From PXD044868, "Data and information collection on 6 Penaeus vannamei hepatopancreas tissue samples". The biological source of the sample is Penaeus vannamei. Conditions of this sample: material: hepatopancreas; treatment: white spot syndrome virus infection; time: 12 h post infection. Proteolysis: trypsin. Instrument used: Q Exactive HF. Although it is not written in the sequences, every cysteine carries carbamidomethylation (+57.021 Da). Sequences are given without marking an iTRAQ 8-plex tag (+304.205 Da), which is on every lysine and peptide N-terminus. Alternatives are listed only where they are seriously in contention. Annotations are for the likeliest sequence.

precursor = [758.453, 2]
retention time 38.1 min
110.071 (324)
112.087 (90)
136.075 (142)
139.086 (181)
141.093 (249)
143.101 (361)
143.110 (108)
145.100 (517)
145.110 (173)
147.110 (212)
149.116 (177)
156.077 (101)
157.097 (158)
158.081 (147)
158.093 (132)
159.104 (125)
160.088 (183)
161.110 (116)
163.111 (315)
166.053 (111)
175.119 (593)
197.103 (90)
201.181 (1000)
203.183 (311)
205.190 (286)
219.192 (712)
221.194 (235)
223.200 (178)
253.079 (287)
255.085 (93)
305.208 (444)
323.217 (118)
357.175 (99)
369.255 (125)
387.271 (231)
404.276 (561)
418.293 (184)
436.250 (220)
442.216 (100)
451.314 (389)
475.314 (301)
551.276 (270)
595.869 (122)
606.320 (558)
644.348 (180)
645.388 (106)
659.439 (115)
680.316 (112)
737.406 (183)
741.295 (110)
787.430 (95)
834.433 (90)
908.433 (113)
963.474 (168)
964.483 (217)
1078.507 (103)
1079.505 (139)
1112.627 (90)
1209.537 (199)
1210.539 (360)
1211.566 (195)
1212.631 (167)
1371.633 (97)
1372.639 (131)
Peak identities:
451.314 y1 +K
404.276 b1 +V
475.314 b2 +A
737.406 b4 +FD
305.208 intact tag
Candidate peptides: {"VAFDLNTK": 0.50}
Measured neutral mass: 1514.891 Da